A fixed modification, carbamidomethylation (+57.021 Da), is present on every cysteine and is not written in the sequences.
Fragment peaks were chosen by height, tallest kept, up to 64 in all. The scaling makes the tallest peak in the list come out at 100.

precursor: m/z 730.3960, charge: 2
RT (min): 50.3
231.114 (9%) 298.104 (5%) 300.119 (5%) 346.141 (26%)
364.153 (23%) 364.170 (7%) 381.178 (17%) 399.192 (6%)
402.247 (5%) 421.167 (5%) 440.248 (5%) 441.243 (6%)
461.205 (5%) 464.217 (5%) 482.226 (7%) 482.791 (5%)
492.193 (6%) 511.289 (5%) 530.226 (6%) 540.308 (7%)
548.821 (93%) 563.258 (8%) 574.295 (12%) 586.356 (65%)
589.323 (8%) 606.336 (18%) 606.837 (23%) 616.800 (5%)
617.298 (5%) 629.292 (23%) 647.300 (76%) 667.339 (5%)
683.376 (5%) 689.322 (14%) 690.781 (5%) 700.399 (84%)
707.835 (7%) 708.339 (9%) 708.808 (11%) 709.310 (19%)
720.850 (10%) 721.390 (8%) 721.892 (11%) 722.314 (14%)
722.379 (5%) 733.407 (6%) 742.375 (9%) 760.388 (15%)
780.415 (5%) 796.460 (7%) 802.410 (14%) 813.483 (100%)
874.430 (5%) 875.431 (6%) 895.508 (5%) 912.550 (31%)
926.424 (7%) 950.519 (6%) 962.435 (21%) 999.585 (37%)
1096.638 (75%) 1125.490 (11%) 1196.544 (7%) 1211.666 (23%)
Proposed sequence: FTDPSVINPQLTK
Confidence: very high, 99%
PTMs: none | Elemental formula: C66H106N16O21 | Precursor mass error: +3.8 ppm | Bond coverage: 7 of 12 | Protein match: L-type lectin-like domain-containing protein (XAT740_LOCUS46240, A0A815ZXV2) | Observed mass: 1458.777 Da | Specificity: one end was not made by the enzyme
Ion assignments:
ion	m/z
y5	586.36
y6 +N	700.40
y7 +I	813.48
y8 +V	912.55
y9 +S	999.59
y10 +P	1096.64
y10++	548.82
y11 +D	1211.67
y11++	606.34
b3 +FTD	364.15
b4 +P	461.21
b6 +SV	647.30
b7 +I	760.39
b8 +N	874.43
y6-NH3	683.38
y7-NH3	796.46
y10-NH3++	540.31
b2-H2O	231.11
b3-H2O	346.14
b5-H2O	530.23
b6-H2O	629.29
b7-H2O	742.38
prec-H2O++	721.39
internal DPS	300.12
internal PQLT	440.25
internal PSVIN	511.29
y11++ iso1	606.84
prec-H2O++ iso1	721.89

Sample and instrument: The sample is from Adineta vaga. Sample conditions: material: whole animal soluble protein extract. Peptides were produced with trypsin as the protease. These spectra were measured on timsTOF Pro.